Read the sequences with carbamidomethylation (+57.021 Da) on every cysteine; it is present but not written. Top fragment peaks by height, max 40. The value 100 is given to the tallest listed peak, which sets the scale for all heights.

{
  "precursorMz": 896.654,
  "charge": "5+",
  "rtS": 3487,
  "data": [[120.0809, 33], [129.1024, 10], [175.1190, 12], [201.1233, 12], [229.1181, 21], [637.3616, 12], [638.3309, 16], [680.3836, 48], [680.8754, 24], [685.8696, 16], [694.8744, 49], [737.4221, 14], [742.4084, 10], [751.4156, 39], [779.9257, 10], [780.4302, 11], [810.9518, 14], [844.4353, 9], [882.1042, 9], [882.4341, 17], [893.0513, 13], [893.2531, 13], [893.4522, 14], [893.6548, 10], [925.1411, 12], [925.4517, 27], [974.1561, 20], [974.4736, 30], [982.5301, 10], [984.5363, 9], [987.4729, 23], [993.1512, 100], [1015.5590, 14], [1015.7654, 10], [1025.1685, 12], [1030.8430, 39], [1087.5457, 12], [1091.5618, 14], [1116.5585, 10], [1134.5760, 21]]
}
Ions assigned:
175.1190: y(1) +R
680.3836: y(6)
810.9518: y(14)^2
1134.5760: y(20)^2
882.1042: y(23)^3 +DNF
993.1512: y(26)^3 +GFE
1030.8430: y(27)^3 +L
1087.5457: y(29)^3 +GL
1116.5585: y(30)^3 +S
229.1181: b(2) +LD
984.5363: b(9)
638.3309: b(12)^2 +FSG
694.8744: b(13)^2 +L
751.4156: b(14)^2 +L
779.9257: b(15)^2 +G
780.4302: b(7)-H2O
685.8696: b(13)-H2O^2
742.4084: b(14)-H2O^2
201.1233: a(2)
893.0513: parent-NH3^5
120.0809: imm(F)
882.4341: y(23)^3 13C
893.2531: parent-NH3^5 13C
893.4522: parent-NH3^5 13C2
893.6548: parent-NH3^5 13C3
Proposed peptides:
#1 LDTKDKPSVFSGLLGFEDNFSSMNLDKKINSQNQPTGIHR at M+1 (prob. 90%)
Elemental formula: C195H309N55O64S
Bond coverage: 13 of 39
Species: Homo sapiens
Measured neutral mass: 4478.234 Da (M+1 peak)
Residues the ladder does not order: L1-D2, T3-V9, F16-E17, D18-F20, S21-D26, K27-Q34, P35-H39

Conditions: The biological material was derived from Homo sapiens. Digestion: trypsin. Dissociation method: HCD.